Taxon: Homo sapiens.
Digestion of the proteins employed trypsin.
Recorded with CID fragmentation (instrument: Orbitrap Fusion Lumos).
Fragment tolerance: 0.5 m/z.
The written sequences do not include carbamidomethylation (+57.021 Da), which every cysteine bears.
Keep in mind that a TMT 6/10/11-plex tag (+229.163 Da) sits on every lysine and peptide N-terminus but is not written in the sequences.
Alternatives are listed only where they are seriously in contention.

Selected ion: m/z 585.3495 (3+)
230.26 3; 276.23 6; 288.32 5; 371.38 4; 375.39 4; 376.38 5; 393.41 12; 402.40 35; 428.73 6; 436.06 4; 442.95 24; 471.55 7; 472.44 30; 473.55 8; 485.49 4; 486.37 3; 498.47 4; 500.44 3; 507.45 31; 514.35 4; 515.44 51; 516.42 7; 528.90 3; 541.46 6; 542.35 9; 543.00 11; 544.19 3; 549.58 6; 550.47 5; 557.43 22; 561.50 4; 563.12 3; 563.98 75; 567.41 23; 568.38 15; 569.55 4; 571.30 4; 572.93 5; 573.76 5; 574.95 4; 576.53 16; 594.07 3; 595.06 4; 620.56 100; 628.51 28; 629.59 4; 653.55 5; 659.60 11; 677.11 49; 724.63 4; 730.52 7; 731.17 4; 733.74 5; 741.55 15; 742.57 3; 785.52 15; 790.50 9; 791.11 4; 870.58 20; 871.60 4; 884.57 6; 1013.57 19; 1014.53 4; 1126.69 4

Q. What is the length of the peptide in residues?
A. A total of 13 residues.

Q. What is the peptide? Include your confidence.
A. LAQQDVEILLNLR (confidence 0.99)

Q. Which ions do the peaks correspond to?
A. 288.32: y2, 371.38: y6²⁺, 393.41: b5²⁺, 402.40: y3, 436.06: y7²⁺, 442.95: b6²⁺, 485.49: y8²⁺, 507.45: b7²⁺, 514.35: a3, 515.44: y4, 516.42: y4 isotope, 542.35: b3, 543.00: y9²⁺, 563.98: b8²⁺, 620.56: b9²⁺, 628.51: y5, 629.59: y5 isotope, 677.11: b10²⁺, 741.55: y6, 742.57: y6 isotope, 785.52: b5, 790.50: b12²⁺, 870.58: y7, 871.60: y7 isotope, 884.57: b6, 1013.57: b7, 1014.53: b7 isotope, 1126.69: b8

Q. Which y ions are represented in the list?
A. y2, y3, y4, y5, y6, y7, y8 and y9.

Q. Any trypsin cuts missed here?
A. None.